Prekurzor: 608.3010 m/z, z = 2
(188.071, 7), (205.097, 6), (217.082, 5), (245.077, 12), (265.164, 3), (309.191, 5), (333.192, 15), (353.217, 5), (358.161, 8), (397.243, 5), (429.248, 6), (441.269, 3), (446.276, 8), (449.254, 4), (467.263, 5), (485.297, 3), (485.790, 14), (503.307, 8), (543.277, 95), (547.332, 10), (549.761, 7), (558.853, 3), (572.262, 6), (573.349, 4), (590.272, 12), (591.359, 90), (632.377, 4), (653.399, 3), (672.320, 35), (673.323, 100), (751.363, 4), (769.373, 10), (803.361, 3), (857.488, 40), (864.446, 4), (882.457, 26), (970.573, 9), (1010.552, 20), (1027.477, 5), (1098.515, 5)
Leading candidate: ALDLMEPEQAV
Estimated confidence: 99%
Chemical formula: C52H86N12O19S | Calculated mass: 1214.5853 Da | Precursor mass error: +1.8 ppm | Share of listed intensity explained: 39% | Cleavages seen: 5 of 10 | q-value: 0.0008 | Organism: Homo sapiens | Measured neutral mass: 1214.587 Da
Ions assigned:
* 543.28 = y(5)
* 672.32 = y(6)
* 673.32 = b(6)
* 803.36 = y(7)
* 1027.48 = b(9)
* 1098.52 = b(10)
Looks chimeric with: DELPQSVLKW (2+), giving y(1) 205.10, b(2) 245.08, y(2) 333.19, b(3) 358.16, y(3) 446.28, y(5) 632.38, b(7) 769.37, y(7) 857.49, b(8) 882.46, y(8) 970.57, b(9) 1010.55

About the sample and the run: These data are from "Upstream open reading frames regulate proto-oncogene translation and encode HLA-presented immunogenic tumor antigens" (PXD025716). Sample species: Homo sapiens. Conditions of this sample: material: CD34-enriched hematopoietic progenitor cells from mobilized blood; clinical group: benign (no hematological malignancy); extract: HLA class I peptides (W6/32 immunoaffinity); method: nano-LC-MS/MS, Orbitrap Fusion Lumos, CID, positive. Enzyme field: none; sample not digested. MS2 fragmentation method: CID.